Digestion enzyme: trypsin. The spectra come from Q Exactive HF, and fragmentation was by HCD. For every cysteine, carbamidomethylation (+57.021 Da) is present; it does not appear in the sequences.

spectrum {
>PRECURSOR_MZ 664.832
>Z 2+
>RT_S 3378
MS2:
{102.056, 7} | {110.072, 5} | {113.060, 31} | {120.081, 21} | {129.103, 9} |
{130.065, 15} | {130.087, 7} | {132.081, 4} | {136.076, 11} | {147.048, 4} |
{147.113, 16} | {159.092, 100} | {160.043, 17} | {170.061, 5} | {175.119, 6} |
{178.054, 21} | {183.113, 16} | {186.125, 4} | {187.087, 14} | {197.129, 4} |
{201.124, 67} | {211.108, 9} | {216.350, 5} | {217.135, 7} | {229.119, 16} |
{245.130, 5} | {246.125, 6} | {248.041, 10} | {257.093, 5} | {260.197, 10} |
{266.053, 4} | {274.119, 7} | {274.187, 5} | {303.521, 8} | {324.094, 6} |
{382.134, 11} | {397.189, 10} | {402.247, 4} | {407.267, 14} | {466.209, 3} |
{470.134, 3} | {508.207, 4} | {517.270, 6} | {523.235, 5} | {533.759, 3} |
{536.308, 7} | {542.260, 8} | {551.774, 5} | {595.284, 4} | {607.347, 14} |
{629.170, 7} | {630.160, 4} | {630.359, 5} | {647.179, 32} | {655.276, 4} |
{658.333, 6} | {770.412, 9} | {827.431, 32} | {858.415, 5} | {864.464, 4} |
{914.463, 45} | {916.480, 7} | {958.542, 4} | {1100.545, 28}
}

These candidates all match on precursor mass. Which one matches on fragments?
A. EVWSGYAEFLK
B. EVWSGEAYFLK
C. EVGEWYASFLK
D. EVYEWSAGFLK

A: EVWSGYAEFLK.

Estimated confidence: 99%
Peak assignments:
- a1, 102.056
- immonium F, 120.081
- y1-H2O, 129.103
- y1-NH3, 130.087
- immonium Y, 136.076
- y1, 147.113
- immonium W, 159.092
- a2, 201.124
- b2-H2O, 211.108
- b2, 229.119
- int(WS-CO), 246.125
- y2, 260.197
- int(WS), 274.119
- b3-H2O, 397.189
- y3, 407.267
- y4, 536.308
- y9-NH3 2+, 542.260
- y5, 607.347
- y6, 770.412
- y7, 827.431
- y8, 914.463
- y9, 1100.545